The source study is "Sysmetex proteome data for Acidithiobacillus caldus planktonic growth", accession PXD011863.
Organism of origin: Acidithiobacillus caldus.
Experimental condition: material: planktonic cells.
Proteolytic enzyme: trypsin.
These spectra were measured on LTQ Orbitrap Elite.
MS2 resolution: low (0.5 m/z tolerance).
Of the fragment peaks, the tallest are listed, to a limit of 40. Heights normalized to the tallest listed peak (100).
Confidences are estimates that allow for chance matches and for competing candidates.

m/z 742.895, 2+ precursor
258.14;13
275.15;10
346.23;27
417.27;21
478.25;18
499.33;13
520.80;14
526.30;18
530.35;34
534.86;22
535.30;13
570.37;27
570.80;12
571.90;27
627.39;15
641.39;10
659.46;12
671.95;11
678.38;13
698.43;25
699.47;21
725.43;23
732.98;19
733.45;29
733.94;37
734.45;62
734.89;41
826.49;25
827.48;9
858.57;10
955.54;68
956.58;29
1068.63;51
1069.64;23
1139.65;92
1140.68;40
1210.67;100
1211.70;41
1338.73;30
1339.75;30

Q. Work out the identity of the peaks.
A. 258.14 y2-NH3, 275.15 y2, 346.23 y3, 417.27 y4, 478.25 b9²⁺, 499.33 b5, 530.35 y5, 534.86 b10²⁺, 570.37 b11²⁺, 571.90 y10²⁺, 627.39 b6, 641.39 y6-H2O, 659.46 y6, 671.95 y12²⁺, 698.43 b7, 733.94 parent-H2O²⁺, 826.49 b8, 827.48 b8 13C, 858.57 y8, 955.54 b9, 956.58 b9 13C, 1068.63 b10, 1069.64 b10 13C, 1139.65 b11, 1140.68 b11 13C, 1210.67 b12, 1211.70 b12 13C, 1338.73 b13, 1339.75 b13 13C

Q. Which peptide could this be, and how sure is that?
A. {"AAAERQAQELAAQK": "99%"}

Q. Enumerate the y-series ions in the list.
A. y2, y3, y4, y5, y6, y8, y10 and y12.

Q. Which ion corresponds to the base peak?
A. The peak at m/z 1210.67 is assigned to b12, which represents the first 12 residues (AAAERQAQELAA), charge 1+.

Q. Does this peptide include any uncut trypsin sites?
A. 1; cleavage was missed after R5.

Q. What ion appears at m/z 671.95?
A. You are looking at y12²⁺ at m/z 671.95, which corresponds to the last 12 residues (AERQAQELAAQK), charge 2+.